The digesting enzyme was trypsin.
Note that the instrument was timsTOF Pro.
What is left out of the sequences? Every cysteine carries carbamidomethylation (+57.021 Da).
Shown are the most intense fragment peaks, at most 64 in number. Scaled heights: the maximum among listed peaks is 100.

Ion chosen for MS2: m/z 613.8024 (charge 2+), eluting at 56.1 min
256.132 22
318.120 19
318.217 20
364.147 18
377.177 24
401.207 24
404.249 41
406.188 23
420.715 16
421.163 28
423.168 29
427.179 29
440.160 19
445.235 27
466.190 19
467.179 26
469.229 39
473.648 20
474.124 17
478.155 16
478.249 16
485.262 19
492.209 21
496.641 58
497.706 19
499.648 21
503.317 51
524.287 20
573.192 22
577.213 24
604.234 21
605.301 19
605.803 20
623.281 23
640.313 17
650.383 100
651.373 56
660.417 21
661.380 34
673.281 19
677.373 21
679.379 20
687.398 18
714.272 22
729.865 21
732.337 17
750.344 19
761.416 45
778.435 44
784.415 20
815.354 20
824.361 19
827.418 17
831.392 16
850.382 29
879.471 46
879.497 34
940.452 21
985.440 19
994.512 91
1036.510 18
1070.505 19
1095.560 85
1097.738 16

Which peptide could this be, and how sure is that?
MTDTQFVSAVK - 99%

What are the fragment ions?
377.177 int(TQF), 404.249 y4, 492.209 int(DTQF), 503.317 y5, 605.301 precursor-NH3++, 605.803 precursor-NH3++ isotope, 650.383 y6, 761.416 y7-NH3, 778.435 y7, 879.497 y8, 994.512 y9, 1095.560 y10